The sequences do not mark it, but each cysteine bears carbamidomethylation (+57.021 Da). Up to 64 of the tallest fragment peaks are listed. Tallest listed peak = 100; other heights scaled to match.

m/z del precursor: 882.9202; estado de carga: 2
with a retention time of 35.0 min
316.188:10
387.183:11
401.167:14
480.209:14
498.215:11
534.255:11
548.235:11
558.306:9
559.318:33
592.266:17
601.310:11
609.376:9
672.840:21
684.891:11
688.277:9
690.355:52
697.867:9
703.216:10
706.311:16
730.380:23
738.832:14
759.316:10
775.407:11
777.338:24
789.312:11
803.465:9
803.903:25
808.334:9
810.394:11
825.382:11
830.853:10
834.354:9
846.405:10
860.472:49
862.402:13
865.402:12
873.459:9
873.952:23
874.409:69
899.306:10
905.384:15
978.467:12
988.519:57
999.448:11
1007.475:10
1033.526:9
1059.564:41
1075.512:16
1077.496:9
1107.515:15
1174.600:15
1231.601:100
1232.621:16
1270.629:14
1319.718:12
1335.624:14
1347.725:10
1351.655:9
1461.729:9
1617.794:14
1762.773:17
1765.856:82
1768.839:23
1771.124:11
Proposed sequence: SAFDLGDAGAGIMANNLK (confidence 99%)
PTMs: none; Chemical formula: C75H121N21O26S; Monoisotopic mass: 1763.8512 Da; Mass error: -14.4 ppm; Bonds covered: 10 of 17; Protein: Amine oxidase (PDIGIT_LOCUS8164, A0A9W4UI21); Location: 325-342; Measured neutral mass: 1763.826 Da; Stretches of unproven order: S1-A2, F3-D4, G11-I12, A14-K18
Matched peaks: internal DLGD at 401.167, b5 at 534.255, y5 at 559.318, y14^2 at 672.840, y6 at 690.355, b7 at 706.311, b8-H2O at 759.316, b8 at 777.338, y16^2 at 803.903, b9 at 834.354, y8 at 860.472, precursor-NH3^2 at 874.409, b10 at 905.384, y10 at 988.519, y11 at 1059.564, b12 at 1075.512, y12 at 1174.600, y13 at 1231.601

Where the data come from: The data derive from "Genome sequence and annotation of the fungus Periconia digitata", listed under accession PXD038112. Material from Periconia digitata was analysed. Sample conditions: strain: Y3 (CNCM I-4278); material: mycelium. The digest was prepared with trypsin. Which instrument? timsTOF Pro.